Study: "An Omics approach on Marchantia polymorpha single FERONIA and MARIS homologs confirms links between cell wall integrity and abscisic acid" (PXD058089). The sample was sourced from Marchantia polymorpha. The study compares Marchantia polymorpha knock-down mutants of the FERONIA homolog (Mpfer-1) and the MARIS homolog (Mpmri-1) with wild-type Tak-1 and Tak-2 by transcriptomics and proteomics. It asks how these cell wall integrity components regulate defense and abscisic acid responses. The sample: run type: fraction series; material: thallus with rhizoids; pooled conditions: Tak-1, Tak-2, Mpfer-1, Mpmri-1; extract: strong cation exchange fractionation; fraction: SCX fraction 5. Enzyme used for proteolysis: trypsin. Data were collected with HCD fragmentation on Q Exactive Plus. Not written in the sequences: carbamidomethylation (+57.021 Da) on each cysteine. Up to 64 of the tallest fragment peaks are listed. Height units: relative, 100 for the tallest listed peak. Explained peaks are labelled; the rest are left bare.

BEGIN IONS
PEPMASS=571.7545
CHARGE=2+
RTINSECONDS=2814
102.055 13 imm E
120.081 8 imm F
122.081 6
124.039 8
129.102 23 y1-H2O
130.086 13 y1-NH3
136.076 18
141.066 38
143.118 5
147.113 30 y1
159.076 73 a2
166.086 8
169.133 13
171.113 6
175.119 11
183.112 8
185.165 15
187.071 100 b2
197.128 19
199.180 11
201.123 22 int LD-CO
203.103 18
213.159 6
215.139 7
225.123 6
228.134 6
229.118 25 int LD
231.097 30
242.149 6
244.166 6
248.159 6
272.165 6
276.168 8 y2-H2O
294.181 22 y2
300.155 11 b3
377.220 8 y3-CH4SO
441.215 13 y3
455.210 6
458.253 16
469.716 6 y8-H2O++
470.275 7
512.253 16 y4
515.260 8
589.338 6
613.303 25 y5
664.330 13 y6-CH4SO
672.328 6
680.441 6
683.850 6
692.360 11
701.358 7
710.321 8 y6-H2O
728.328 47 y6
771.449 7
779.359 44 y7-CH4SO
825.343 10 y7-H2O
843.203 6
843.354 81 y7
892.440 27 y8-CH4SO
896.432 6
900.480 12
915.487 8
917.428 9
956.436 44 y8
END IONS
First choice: GELDDTAM(ox)FK (confidence 99%)
Precursor mass error: -1.5 ppm | Bonds covered: 8 of 9 | Protein match: ATP citrate synthase (AXG93_4908s1150, A0A176WA76) | Observed mass: 1141.494 Da